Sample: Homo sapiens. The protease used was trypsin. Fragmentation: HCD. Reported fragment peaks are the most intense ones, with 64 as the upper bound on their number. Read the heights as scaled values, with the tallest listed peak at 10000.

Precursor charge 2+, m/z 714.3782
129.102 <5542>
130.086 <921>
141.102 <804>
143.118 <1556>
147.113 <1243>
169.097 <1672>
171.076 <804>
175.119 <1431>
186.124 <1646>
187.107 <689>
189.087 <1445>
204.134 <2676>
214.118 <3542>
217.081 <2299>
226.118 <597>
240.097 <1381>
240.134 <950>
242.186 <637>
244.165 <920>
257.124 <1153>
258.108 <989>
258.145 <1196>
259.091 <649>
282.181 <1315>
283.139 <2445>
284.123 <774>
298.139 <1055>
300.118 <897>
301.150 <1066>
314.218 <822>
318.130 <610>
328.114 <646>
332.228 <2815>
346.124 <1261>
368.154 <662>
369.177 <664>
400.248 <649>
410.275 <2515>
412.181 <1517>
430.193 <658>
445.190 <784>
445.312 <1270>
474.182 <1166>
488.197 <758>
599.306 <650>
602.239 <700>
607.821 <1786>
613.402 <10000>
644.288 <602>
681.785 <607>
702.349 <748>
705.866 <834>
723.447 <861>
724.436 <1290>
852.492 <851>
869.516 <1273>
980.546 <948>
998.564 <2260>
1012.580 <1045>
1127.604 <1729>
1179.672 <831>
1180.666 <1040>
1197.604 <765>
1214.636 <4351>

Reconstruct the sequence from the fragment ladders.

Neutral mass 1426.742 Da (precursor m/z 714.3782, 2+).

The y-ion series, read from the C-terminus, with a start of 19.018 (water plus a proton):
y1 147.113: +128.095 = K
y2 204.134: +57.021 = G
y3 332.228: +128.094 = K
y4 445.312: +113.084 = L/I
y6 613.402: +168.090 = a gap that could be A + P
y8 869.516: +256.114 = maybe Q + Q
y9 998.564: +129.048 = E
y10 1127.604: +129.040 = E
y11 1214.636: +87.032 = S
Remainder from the last y ion to MH+: 213.11 = a gap that could be G + R, or N + V

With a proton (1.007) as the starting point, the b ladder from the N-terminus reads:
b2 214.118: +213.111 = a gap that could be G + R, or N + V
b3 301.150: +87.032 = S
b4 430.193: +129.043 = E

These singly charged ions give only part of the sequence: <213.111>SEE<256.114><168.090>LKGK. Read L as L or I.

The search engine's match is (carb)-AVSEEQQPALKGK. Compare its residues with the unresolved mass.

- (carb)-AV: calculated 213.111, observed 213.111
- QQ: calculated 256.117, observed 256.114
- PA: calculated 168.090, observed 168.090
Whole peptide: calculated 1426.742 Da, measured 1426.742.

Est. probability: 99%
Identified fragments:
| m/z | ion |
|---|---|
| 613.402 | y6 |
| 129.102 | y1-H2O |
| 1214.636 | y11 |
| 214.118 | b2 |
| 332.228 | y3 |
| 204.134 | y2 |
| 410.275 | int(PALK) |
| 283.139 | b3-H2O |
| 217.081 | int(SE) |
| 998.564 | y9 |
| 607.821 | y11 2+ |
| 1127.604 | y10 |
| 169.097 | int(PA) |
| 186.124 | a2 |
| 412.181 | b4-H2O |
| 189.087 | int(SE-CO) |
| 240.097 | int(EQ-H2O) |
| 282.181 | int(PAL) |
| 724.436 | y7-NH3 |
| 869.516 | y8 |
| 445.312 | y4 |
| 346.124 | int(SEE) |
| 147.113 | y1 |
| 474.182 | int(SEEQ) |
| 257.124 | int(QQ) |
| 301.150 | b3 |
| 258.108 | int(EQ) |
| 980.546 | y9-H2O |
| 130.086 | y1-NH3 |
| 852.492 | y8-NH3 |
| 705.866 | parent-NH3 2+ |
| 314.218 | y3-H2O |
| 141.102 | int(PA-CO) |
| 445.190 | int(VSEE) |
| 1197.604 | y11-NH3 |
| 187.107 | y2-NH3 |
| 430.193 | b4 |
| 599.306 | y11-NH3 2+ |
| 259.091 | int(EE) |
| 328.114 | int(SEE-H2O) |
| 242.186 | int(LK) |
| 226.118 | int(QP) |